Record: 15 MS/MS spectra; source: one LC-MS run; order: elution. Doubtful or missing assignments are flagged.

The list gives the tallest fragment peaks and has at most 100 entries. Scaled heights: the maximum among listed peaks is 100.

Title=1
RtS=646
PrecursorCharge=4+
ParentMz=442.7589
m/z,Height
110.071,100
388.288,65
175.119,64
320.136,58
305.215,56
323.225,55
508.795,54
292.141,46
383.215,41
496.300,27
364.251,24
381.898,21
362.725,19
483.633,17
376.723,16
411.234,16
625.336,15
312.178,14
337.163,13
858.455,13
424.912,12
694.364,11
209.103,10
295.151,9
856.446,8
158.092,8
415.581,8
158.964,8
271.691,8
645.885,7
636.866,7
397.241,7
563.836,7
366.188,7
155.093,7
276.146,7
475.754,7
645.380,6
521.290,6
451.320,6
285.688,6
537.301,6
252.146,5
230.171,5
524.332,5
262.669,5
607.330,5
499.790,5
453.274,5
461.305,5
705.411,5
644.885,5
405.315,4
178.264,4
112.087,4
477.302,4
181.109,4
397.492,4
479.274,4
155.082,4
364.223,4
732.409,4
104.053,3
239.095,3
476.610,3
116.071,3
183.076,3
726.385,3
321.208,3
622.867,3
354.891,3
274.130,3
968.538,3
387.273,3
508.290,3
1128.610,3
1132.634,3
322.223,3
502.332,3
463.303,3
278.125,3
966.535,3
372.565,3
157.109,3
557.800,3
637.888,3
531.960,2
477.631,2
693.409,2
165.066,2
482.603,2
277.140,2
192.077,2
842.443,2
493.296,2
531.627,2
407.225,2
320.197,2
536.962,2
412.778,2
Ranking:
1. [TMTpro]-EAHK[TMTpro]S[Dehydrated]EIAHR 65%
2. [TMTpro]-EAHK[TMTpro]SE[Dehydrated]IAHR 20%
Fragment assignments (top candidate): 110.07 [imm. H]; 112.09 [imm. R-17]; 157.11 [y1-18]; 158.09 [y1-17]; 175.12 [y1]; 295.15 [y2-17]; 305.22 [tag ion]; 312.18 [y2]; 366.19 [y3-17]; 381.90 [b5^3]; 383.22 [y3]; 424.91 [b6^3]; 477.30 [a2]; 479.27 [y4-17]; 496.30 [y4]; 563.84 [y7^2]; 607.33 [y5-18]; 625.34 [y5]; 636.87 [b6^2]; 693.41 [b7^2]; 694.36 [y6]

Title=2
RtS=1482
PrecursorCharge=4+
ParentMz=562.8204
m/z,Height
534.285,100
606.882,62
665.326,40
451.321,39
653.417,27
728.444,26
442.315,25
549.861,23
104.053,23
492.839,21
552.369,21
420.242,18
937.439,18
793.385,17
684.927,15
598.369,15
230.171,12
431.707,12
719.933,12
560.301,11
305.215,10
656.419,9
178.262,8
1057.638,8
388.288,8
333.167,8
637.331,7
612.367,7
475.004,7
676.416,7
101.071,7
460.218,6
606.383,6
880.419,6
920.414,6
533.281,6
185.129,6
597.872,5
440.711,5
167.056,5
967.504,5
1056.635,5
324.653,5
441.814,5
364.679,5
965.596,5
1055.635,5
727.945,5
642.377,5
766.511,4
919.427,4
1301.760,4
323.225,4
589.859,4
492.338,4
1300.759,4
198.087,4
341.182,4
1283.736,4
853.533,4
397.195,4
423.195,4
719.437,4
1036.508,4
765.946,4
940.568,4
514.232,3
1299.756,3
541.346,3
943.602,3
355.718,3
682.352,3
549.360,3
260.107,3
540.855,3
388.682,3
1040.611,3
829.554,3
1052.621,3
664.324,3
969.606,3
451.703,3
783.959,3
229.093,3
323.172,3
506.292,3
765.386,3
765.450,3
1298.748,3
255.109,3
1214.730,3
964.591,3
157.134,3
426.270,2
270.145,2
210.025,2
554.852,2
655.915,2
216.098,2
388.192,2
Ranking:
1. [TMTpro]-N[Deamidated]NMQSGVNNTK[TMTpro]K[TMTpro] 98%
Chemical formula: C76[13C]21H165N21[15N]6O30S; Share of listed intensity explained: 62%; Backbone bonds with an ion: 11 of 11
Fragment assignments: 101.07 [imm. Q]; 104.05 [imm. M]; 198.09 [internal QS-18]; 216.10 [internal QS]; 229.09 [internal NN]; 260.11 [internal MQ]; 305.22 [tag ion]; 420.24 [b1]; 442.32 [y2^2]; 451.32 [y1]; 492.84 [y3^2]; 506.29 [a2]; 534.29 [b2]; 540.86 [y4-18^2]; 541.35 [y4-17^2]; 549.86 [y4^2]; 597.87 [y5-18^2]; 598.37 [y5-17^2]; 606.88 [y5^2]; 637.33 [a3]; 656.42 [y6^2]; 665.33 [b3]; 676.42 [y7-17^2]; 684.93 [y7^2]; 719.44 [y8-18^2]; 719.93 [y8-17^2]; 728.44 [y8^2]; 765.39 [a4]; 783.96 [y9-17^2]; 793.39 [b4]; 880.42 [b5]; 919.43 [b6-18]; 920.41 [b6-17]; 937.44 [b6]; 1036.51 [b7]

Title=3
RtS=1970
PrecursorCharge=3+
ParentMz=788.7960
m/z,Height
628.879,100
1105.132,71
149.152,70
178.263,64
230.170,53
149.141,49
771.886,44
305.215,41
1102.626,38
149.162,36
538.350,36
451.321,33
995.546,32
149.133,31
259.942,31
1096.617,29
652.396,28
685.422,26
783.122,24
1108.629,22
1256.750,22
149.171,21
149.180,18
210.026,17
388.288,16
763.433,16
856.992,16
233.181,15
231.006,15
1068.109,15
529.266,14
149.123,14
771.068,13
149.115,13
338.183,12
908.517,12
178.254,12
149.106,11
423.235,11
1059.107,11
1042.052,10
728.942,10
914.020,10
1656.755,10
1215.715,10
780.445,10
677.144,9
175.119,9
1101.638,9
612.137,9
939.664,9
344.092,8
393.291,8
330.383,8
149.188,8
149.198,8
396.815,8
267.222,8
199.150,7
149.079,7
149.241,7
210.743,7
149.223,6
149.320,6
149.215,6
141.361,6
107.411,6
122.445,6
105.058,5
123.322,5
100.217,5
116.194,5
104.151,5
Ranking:
1. [TMTpro]-KK[TMTpro]EFDISQQNSK[TMTpro] 70%
2. K[TMTpro]K[TMTpro]EFDISQQNSK[TMTpro] 20%
Fragment assignments (top candidate): 305.22 [tag ion]; 451.32 [y1]; 538.35 [y2]; 628.88 [b5^2]; 652.40 [y3]; 685.42 [b6^2]; 728.94 [b7^2]; 763.43 [y4-17]; 783.12 [p-17^3]; 856.99 [b9^2]; 908.52 [y5]; 914.02 [b10^2]; 995.55 [y6]; 1108.63 [y7]; 1256.75 [b5]

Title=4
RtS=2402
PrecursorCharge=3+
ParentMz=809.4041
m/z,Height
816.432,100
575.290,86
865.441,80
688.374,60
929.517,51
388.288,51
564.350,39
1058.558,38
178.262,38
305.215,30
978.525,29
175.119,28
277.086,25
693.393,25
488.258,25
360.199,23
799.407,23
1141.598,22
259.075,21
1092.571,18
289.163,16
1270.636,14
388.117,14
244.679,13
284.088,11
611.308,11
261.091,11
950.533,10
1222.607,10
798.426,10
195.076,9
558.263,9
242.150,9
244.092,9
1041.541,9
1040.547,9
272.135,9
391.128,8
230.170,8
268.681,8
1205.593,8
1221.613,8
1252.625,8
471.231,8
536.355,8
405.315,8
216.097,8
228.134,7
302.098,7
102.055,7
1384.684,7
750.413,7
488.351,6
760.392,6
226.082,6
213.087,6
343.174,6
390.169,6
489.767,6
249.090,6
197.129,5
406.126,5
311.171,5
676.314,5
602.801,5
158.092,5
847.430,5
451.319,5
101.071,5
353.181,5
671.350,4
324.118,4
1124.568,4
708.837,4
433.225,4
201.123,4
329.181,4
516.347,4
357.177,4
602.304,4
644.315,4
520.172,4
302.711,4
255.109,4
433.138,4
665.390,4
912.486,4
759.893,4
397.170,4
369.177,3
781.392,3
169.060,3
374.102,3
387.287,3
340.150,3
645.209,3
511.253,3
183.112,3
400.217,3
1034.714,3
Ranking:
1. K[TMTpro]MEGDLNEM[Oxidation]EIQLSQANR 99%
Chemical formula: C93[13C]7H169N27[15N]2O36S2; Share of listed intensity explained: 82%; Backbone bonds with an ion: 16 of 17
Fragment assignments: 101.07 [imm. Q]; 102.06 [imm. E]; 158.09 [y1-17]; 175.12 [y1]; 183.11 [internal LS-18]; 201.12 [internal LS]; 216.10 [internal SQ]; 226.08 [internal NE-18]; 228.13 [internal LN]; 242.15 [internal IQ]; 244.09 [internal NE]; 249.09 [internal EM[Oxidation]-28]; 259.08 [internal EM[Oxidation]-18]; 261.09 [internal ME]; 272.14 [y2-17]; 277.09 [internal EM[Oxidation]]; 284.09 [internal EGD-18]; 289.16 [y2]; 302.10 [internal EGD]; 305.22 [tag ion]; 311.17 [internal QLS-18]; 329.18 [internal QLS]; 343.17 [y3-17]; 357.18 [internal LNE]; 360.20 [y3]; 388.12 [internal EM[Oxidation]E-18]; 390.17 [internal M[Oxidation]EI]; 391.13 [internal NEM[Oxidation]]; 400.22 [internal LSQA]; 405.32 [a1]; 406.13 [internal EM[Oxidation]E]; 433.14 [internal MEGD]; 433.23 [b5^2]; 471.23 [y4-17]; 488.26 [y4]; 489.77 [b6^2]; 520.17 [internal NEM[Oxidation]E]; 536.36 [a2]; 558.26 [y5-17]; 564.35 [b2]; 575.29 [y5]; 602.30 [b8-18^2]; 602.80 [b8-17^2]; 611.31 [b8^2]; 671.35 [y6-17]; 676.31 [b9-17^2]; 688.37 [y6]; 693.39 [b3]; 750.41 [b4]; 781.39 [y13^2]; 798.43 [y7-18]; 799.41 [y7-17]; 816.43 [y7]; 847.43 [b5-18]; 865.44 [b5]; 912.49 [y8-17]; 929.52 [y8]; 950.53 [a6]; 978.53 [b6]; 1040.55 [y9-18]; 1041.54 [y9-17]; 1058.56 [y9]; 1092.57 [b7]; 1141.60 [y10-64]; 1205.59 [y10]; 1221.61 [b8]; 1222.61 [b8 13C]; 1270.64 [y11-64]; 1384.68 [y12-64]

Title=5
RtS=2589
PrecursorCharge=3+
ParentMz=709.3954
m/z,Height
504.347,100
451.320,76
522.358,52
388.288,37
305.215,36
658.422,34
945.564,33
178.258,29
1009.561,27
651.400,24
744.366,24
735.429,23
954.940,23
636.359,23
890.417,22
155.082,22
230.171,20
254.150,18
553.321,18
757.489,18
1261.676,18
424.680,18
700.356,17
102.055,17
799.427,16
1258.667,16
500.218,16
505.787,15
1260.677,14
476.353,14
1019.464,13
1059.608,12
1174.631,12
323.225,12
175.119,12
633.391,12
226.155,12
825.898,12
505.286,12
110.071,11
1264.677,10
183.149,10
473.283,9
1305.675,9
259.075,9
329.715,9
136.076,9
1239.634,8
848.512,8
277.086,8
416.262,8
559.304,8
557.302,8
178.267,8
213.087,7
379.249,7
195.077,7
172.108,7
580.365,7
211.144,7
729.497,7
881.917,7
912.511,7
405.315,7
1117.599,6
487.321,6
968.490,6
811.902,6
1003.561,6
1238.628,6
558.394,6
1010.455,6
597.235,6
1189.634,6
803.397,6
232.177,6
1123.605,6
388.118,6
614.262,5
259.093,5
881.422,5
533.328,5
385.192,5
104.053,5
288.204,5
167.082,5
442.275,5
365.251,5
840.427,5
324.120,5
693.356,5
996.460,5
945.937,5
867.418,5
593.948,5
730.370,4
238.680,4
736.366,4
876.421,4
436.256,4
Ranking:
1. K[TMTpro]APGVMDNPLVM[Oxidation]HQLR 90%
Chemical formula: C86[13C]7H157N25[15N]2O25S2; Share of listed intensity explained: 47%; Backbone bonds with an ion: 13 of 15
Fragment assignments: 104.05 [imm. M]; 110.07 [imm. H]; 175.12 [y1]; 254.15 [internal PGV]; 288.20 [y2]; 305.22 [tag ion]; 329.72 [b4^2]; 379.25 [b5^2]; 385.19 [internal PGVM]; 405.32 [a1]; 416.26 [y3]; 436.26 [b6-17^2]; 473.28 [y8-64^2]; 476.35 [a2]; 487.32 [b2-17]; 500.22 [internal PGVMD]; 504.35 [b2]; 505.29 [y8^2]; 505.79 [y8^2 13C]; 553.32 [y4]; 559.30 [b8^2]; 614.26 [internal PGVMDN]; 636.36 [y5-64]; 658.42 [b4]; 700.36 [y5]; 729.50 [a5]; 735.43 [y6-64]; 757.49 [b5]; 799.43 [y6]; 803.40 [y14-17^2]; 848.51 [y7-64]; 912.51 [y7]; 945.56 [y8-64]; 1003.56 [b7]; 1009.56 [y8]; 1059.61 [y9-64]; 1117.60 [b8]; 1123.61 [y9]; 1174.63 [y10-64]; 1238.63 [y10]; 1239.63 [y10 13C]; 1305.68 [y11-64]

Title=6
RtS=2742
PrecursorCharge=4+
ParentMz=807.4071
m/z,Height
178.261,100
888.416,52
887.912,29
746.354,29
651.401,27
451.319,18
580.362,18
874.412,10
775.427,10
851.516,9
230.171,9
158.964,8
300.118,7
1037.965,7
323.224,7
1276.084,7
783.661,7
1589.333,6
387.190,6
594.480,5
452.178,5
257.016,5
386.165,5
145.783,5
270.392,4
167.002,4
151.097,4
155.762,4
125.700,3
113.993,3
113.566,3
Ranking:
1. [TMTpro]-DQANEGRESAEPGEPDSSTLSLAEK[TMTpro] selected as M+1 90%
Chemical formula: C121[13C]14H219N33[15N]4O53; Share of listed intensity explained: 46%; Backbone bonds with an ion: 6 of 24
Fragment assignments: 300.12 [internal PDS]; 451.32 [y1]; 580.36 [y2]; 651.40 [y3]; 746.35 [b11^2]; 851.52 [y5]; 887.91 [b14^2]; 888.42 [b14^2 13C]

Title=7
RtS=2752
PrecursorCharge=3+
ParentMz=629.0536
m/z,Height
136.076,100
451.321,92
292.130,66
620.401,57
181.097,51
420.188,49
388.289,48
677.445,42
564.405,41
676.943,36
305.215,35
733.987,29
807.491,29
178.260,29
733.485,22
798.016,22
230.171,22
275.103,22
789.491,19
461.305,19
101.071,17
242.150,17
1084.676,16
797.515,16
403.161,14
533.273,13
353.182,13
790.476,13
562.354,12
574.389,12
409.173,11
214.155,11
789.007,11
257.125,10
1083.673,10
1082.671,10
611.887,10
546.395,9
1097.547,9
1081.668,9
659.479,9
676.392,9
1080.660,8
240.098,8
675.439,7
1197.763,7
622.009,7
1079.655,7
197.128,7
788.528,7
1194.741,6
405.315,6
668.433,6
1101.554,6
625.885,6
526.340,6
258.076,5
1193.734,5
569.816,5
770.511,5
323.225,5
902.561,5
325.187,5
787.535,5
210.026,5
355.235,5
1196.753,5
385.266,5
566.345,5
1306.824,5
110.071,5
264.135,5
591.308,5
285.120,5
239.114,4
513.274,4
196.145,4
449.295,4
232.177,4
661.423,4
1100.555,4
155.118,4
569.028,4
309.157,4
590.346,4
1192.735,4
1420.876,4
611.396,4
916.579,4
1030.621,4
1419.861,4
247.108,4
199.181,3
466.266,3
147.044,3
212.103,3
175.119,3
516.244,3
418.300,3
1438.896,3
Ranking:
1. YQQLIK[TMTpro]ENLK[TMTpro] 99%
Chemical formula: C74[13C]14H147N17[15N]4O23; Share of listed intensity explained: 61%; Backbone bonds with an ion: 7 of 9
Fragment assignments: 101.07 [imm. Q]; 136.08 [imm. Y]; 214.16 [internal QL-28]; 242.15 [internal QL]; 257.13 [internal QQ]; 264.14 [a2]; 275.10 [b2-17]; 292.13 [b2]; 305.22 [tag ion]; 355.24 [internal QLI]; 403.16 [b3-17]; 420.19 [b3]; 451.32 [y1]; 516.24 [b4-17]; 533.27 [b4]; 546.40 [y2-18]; 562.35 [internal K[TMTpro]E]; 564.41 [y2]; 611.40 [y5-18^2]; 611.89 [y5-17^2]; 620.40 [y5^2]; 659.48 [internal LIK[TMTpro]]; 661.42 [y3-17]; 668.43 [y6-17^2]; 675.44 [internal IK[TMTpro]E]; 676.39 [internal K[TMTpro]EN]; 676.94 [y6^2]; 677.45 [y6^2 13C]; 733.49 [y7^2]; 733.99 [y7^2 13C]; 787.54 [internal QLIK[TMTpro]]; 789.01 [y8-17^2]; 797.52 [y8^2]; 798.02 [y8^2 13C]; 807.49 [y4]

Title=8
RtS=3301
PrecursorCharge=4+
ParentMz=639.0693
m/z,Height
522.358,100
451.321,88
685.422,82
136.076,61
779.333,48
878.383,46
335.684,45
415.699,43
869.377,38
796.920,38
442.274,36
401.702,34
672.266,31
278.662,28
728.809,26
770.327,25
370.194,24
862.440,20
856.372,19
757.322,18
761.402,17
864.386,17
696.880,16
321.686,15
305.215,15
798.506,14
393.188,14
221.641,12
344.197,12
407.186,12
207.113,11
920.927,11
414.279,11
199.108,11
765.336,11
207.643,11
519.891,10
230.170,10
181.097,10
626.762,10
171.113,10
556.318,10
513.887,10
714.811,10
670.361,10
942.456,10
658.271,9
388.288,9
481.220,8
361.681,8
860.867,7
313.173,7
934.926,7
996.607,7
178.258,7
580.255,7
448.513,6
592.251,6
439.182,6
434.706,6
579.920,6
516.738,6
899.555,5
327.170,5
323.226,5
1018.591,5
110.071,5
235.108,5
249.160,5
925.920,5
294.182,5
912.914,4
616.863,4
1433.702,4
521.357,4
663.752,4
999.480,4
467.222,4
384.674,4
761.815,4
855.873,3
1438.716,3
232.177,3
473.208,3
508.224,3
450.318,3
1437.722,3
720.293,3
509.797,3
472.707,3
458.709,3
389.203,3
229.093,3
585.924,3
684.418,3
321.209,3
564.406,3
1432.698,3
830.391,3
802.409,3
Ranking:
1. [TMTpro]-HNNC[Carbamidomethyl]MAEC[Carbamidomethyl]LTPTIYAK[TMTpro] and a sodium ion in place of a proton (+21.982 Da), position not fixed by the fragments 90%
Fragment assignments: 110.07 [imm. H]; 136.08 [imm. Y]; 171.11 [internal TP-28]; 181.10 [internal TP-18]; 199.11 [internal TP]; 207.11 [internal YA-28]; 221.64 [b1^2]; 229.09 [internal NN]; 235.11 [internal YA]; 278.66 [b2^2]; 305.22 [tag ion]; 327.17 [b3-17^2]; 335.68 [b3^2]; 407.19 [b4-17^2]; 414.28 [a1]; 415.70 [b4^2]; 442.27 [b1]; 451.32 [y1]; 472.71 [b5-17^2]; 473.21 [b5-17^2 13C]; 481.22 [b5^2]; 508.22 [b6-17^2]; 516.74 [b6^2]; 522.36 [y2]; 556.32 [b2]; 592.25 [b7^2]; 663.75 [b8-17^2]; 670.36 [b3]; 672.27 [b8^2]; 685.42 [y3]; 720.29 [b9-17^2]; 728.81 [b9^2]; 761.40 [y10^2]; 770.33 [b10-18^2]; 779.33 [b10^2]; 796.92 [y11^2]; 798.51 [y4]; 830.39 [b4]; 862.44 [y12^2]; 869.38 [b12-18^2]; 878.38 [b12^2]; 899.56 [y5]; 925.92 [b13-18^2]; 934.93 [b13^2]; 942.46 [y13^2]; 996.61 [y6]; 999.48 [y14^2]

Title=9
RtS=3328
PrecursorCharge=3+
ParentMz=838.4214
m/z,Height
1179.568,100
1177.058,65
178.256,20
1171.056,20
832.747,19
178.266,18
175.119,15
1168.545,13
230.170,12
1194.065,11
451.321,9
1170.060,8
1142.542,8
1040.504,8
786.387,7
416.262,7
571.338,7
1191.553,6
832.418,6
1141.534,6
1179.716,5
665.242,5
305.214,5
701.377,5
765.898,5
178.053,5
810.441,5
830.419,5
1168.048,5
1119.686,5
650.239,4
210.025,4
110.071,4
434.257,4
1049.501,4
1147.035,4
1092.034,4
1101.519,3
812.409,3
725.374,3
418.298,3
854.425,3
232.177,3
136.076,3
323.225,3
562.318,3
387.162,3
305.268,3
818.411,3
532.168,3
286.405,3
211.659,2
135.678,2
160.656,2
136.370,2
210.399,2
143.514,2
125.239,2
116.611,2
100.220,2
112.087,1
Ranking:
1. [TMTpro]-EQYEEEMEAK[TMTpro]AELQR with a sodium ion in place of a proton (+21.982 Da); the site is not settled 90%
Fragment assignments: 112.09 [imm. R-17]; 136.08 [imm. Y]; 175.12 [y1]; 305.21 [tag ion]; 416.26 [y3]; 434.26 [b1]; 562.32 [b2]; 571.34 [y7^2]; 701.38 [y9^2]; 725.37 [b3]; 765.90 [y10^2]; 830.42 [y11^2]; 832.42 [p-18^3]; 832.75 [p-17^3]; 854.43 [b4]; 1040.50 [y14^2]; 1049.50 [b12^2]; 1170.06 [b14^2]

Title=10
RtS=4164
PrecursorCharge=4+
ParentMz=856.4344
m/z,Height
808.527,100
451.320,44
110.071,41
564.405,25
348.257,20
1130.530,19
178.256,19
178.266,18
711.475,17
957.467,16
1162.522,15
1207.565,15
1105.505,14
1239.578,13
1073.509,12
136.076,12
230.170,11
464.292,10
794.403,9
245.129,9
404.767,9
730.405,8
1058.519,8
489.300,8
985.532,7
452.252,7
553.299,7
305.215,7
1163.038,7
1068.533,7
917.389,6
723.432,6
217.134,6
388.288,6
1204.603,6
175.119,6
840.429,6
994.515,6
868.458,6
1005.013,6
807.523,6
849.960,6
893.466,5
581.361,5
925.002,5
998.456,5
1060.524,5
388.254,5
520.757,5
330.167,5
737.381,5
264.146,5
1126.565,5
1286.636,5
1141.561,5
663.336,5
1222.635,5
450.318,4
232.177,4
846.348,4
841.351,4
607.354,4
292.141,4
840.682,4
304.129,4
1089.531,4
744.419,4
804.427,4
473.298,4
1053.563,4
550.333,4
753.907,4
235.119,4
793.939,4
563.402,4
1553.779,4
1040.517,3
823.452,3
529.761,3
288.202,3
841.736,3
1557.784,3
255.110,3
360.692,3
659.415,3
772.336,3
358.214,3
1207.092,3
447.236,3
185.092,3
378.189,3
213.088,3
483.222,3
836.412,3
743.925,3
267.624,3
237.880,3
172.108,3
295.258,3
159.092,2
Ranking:
1. [TMTpro]-M[Oxidation]TPSGYTLDQC[Carbamidomethyl]IQTGVDNPGHPFIK[TMTpro] plus a sodium ion in place of a proton (+21.982 Da), site not determined 90%
Fragment assignments: 110.07 [imm. H]; 136.08 [imm. Y]; 185.09 [internal PS]; 217.13 [internal PF-28]; 235.12 [internal HP]; 245.13 [internal PF]; 292.14 [internal PGH]; 305.22 [tag ion]; 330.17 [internal TLD]; 358.21 [internal PFI]; 404.77 [y4^2]; 451.32 [y1]; 452.25 [b1]; 473.30 [y5^2]; 489.30 [b2-64]; 550.33 [y7^2]; 553.30 [b2]; 564.41 [y2]; 607.35 [y8^2]; 711.48 [y3]; 730.41 [b5-64]; 737.38 [b4]; 753.91 [y11^2]; 794.40 [b5]; 804.43 [y12^2]; 808.53 [y4]; 840.43 [p-64^4]; 840.68 [p-64^4 13C]; 868.46 [y13^2]; 893.47 [b6-64]; 925.00 [y14^2]; 957.47 [b6]; 994.52 [b7-64]; 1005.01 [y15^2]; 1040.52 [b7-18]; 1058.52 [b7]; 1060.52 [y16-17^2]; 1126.57 [y17^2]; 1222.64 [b9-64]; 1286.64 [b9]

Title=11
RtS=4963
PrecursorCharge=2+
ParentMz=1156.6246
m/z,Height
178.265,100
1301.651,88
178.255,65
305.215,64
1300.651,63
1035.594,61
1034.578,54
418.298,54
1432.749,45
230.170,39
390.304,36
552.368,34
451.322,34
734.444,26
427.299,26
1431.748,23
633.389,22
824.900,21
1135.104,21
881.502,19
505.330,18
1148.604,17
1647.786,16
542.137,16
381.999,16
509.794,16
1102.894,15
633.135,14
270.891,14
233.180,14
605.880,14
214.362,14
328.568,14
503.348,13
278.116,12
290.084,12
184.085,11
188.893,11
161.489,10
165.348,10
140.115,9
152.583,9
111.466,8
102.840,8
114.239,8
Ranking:
1. [TMTpro]-LSQTFPNADFAEITK[TMTpro] plus a sodium ion in place of a proton (+21.982 Da), site not determined 90%
Fragment assignments: 305.22 [tag ion]; 390.30 [a1]; 418.30 [b1]; 451.32 [y1]; 505.33 [b2]; 552.37 [y2]; 633.39 [b3]; 734.44 [b4]; 881.50 [b5]; 1300.65 [b9]; 1301.65 [b9 13C]; 1431.75 [y10]; 1647.79 [b12]

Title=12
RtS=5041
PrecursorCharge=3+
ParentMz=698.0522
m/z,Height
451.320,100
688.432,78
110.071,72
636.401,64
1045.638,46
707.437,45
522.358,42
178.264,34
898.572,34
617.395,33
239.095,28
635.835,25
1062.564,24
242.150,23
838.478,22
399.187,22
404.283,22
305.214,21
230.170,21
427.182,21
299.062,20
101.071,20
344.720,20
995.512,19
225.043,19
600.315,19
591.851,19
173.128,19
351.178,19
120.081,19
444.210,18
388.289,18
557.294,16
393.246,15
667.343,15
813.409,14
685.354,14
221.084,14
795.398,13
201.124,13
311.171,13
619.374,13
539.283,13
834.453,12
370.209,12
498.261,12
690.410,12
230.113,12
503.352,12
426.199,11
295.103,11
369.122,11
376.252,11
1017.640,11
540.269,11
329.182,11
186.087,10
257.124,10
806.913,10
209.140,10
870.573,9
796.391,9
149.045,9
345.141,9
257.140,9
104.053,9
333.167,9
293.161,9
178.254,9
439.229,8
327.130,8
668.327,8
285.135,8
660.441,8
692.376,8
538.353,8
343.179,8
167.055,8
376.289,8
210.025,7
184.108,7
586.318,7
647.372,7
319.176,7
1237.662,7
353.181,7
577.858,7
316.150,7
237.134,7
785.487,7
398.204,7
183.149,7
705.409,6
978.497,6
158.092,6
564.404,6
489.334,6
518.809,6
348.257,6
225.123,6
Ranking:
1. QTDVLQQLSIQMANAK[TMTpro] 99%
Chemical formula: C83[13C]7H155N23[15N]2O29S; Share of listed intensity explained: 38%; Backbone bonds with an ion: 11 of 15
Fragment assignments: 101.07 [a1]; 104.05 [imm. M]; 230.11 [b2]; 257.12 [internal ANA]; 305.21 [tag ion]; 311.17 [internal QLS-18]; 316.15 [internal TDV]; 327.13 [b3-18]; 329.18 [internal QLS]; 345.14 [b3]; 370.21 [internal LQQ]; 426.20 [b4-18]; 427.18 [b4-17]; 444.21 [b4]; 451.32 [y1]; 522.36 [y2]; 539.28 [b5-18]; 540.27 [b5-17]; 557.29 [b5]; 619.37 [y3-17]; 636.40 [y3]; 667.34 [b6-18]; 668.33 [b6-17]; 685.35 [b6]; 690.41 [y4-17]; 692.38 [p-17^3]; 707.44 [y4]; 795.40 [b7-18]; 796.39 [b7-17]; 813.41 [b7]; 838.48 [y5]; 995.51 [b9-18]

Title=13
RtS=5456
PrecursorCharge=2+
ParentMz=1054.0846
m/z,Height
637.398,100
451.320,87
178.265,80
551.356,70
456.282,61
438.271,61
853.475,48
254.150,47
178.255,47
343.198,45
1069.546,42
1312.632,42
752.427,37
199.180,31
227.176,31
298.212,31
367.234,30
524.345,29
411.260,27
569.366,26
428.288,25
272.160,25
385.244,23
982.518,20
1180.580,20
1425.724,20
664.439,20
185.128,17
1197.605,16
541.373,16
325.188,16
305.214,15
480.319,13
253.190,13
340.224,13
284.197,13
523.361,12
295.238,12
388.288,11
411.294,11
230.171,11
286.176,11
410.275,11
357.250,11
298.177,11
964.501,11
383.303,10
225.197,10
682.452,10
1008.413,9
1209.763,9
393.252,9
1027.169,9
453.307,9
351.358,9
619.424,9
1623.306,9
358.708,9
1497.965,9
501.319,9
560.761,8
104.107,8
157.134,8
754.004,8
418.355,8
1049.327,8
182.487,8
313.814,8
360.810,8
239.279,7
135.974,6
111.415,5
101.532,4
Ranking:
1. ILGTLALIDQSETDWK[TMTpro] 98%
Chemical formula: C89[13C]7H156N20[15N]2O30; Share of listed intensity explained: 59%; Backbone bonds with an ion: 13 of 15
Fragment assignments: 157.13 [internal LA-28]; 185.13 [internal LA]; 199.18 [a2]; 227.18 [b2]; 254.15 [internal LGT-18]; 272.16 [internal LGT]; 284.20 [b3]; 286.18 [internal TLA]; 298.21 [internal LAL]; 305.21 [tag ion]; 343.20 [internal GTLA]; 357.25 [a4]; 367.23 [b4-18]; 385.24 [b4]; 411.29 [internal LALI]; 451.32 [y1]; 480.32 [b5-18]; 541.37 [a6]; 551.36 [b6-18]; 569.37 [b6]; 637.40 [y2]; 664.44 [b7-18]; 682.45 [b7]; 752.43 [y3]; 853.48 [y4]; 964.50 [y5-18]; 982.52 [y5]; 1069.55 [y6]; 1180.58 [y7-17]; 1197.61 [y7]; 1312.63 [y8]; 1425.72 [y9]

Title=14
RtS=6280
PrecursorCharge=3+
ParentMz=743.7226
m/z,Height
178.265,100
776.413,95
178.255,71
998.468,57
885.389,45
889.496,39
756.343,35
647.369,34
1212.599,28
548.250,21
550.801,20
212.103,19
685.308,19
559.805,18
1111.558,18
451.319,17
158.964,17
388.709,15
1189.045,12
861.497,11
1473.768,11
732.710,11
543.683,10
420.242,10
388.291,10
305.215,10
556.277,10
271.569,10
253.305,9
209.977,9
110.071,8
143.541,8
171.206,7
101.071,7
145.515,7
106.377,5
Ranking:
1. [TMTpro]-DLNELQTLIEAHFEN[Ammonia-loss]R 70%
Fragment assignments: 101.07 [imm. Q]; 110.07 [imm. H]; 305.22 [tag ion]; 420.24 [b1]; 548.25 [y4]; 556.28 [y9^2]; 647.37 [b3]; 685.31 [y5]; 756.34 [y6]; 776.41 [b4]; 861.50 [a5]; 885.39 [y7]; 889.50 [b5]; 998.47 [y8]; 1111.56 [y9]; 1212.60 [y10]

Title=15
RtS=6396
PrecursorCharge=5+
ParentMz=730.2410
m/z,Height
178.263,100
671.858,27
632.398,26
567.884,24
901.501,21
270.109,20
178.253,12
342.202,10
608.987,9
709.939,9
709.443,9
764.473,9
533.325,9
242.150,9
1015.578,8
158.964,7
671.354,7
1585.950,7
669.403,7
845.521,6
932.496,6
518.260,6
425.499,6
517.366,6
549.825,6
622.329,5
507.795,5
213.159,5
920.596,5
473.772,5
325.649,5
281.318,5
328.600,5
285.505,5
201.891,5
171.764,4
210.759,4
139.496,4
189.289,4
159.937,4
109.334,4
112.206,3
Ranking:
1. [TMTpro]-DIVPGDIVEIAVGDK[TMTpro]VPADIRLTSIK[TMTpro] selected as M+1 60%
Fragment assignments: 270.11 [internal PGD]; 533.33 [b2]; 567.88 [y7^2]; 632.40 [b3]; 709.44 [y10^2]; 709.94 [y10^2 13C]; 764.47 [y16^3]; 901.50 [b6]

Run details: The sample under study is from Mus musculus. Experimental condition: material: heart. Digestion of the proteins employed trypsin. Fragmentation was carried out by HCD, with Orbitrap Fusion Lumos as the instrument.